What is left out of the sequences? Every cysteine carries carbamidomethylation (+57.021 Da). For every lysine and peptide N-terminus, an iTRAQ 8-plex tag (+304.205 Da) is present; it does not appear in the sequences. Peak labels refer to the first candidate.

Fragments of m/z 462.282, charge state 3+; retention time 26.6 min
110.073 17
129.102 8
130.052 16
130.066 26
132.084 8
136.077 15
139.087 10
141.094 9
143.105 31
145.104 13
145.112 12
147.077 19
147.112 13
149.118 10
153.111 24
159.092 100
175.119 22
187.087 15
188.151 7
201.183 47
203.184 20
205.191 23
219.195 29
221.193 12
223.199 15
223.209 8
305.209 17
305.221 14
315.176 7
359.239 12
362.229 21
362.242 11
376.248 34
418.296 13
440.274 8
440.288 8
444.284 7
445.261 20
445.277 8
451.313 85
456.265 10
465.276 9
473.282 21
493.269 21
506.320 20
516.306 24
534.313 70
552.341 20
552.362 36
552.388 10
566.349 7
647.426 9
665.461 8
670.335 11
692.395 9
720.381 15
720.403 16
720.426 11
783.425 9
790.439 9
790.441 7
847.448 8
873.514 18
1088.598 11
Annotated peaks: 418.296 b1; 451.313 y1; 552.362 y2; 665.461 y3; 720.403 b4
Candidate peptides: {"LGMNLTK": 0.75, "TQGEITK": 0.15}
The evidence is split between these peptides.
Measured neutral mass: 1383.824 Da

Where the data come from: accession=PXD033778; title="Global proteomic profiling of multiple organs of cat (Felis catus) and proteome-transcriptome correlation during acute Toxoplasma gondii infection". The sample was prepared from Felis catus. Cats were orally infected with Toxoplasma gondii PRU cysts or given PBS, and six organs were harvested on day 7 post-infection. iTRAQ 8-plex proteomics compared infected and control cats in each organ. Conditions of this sample: time: 7 days post-infection. The enzyme used for digestion was trypsin. The instrument in this experiment was TripleTOF 5600.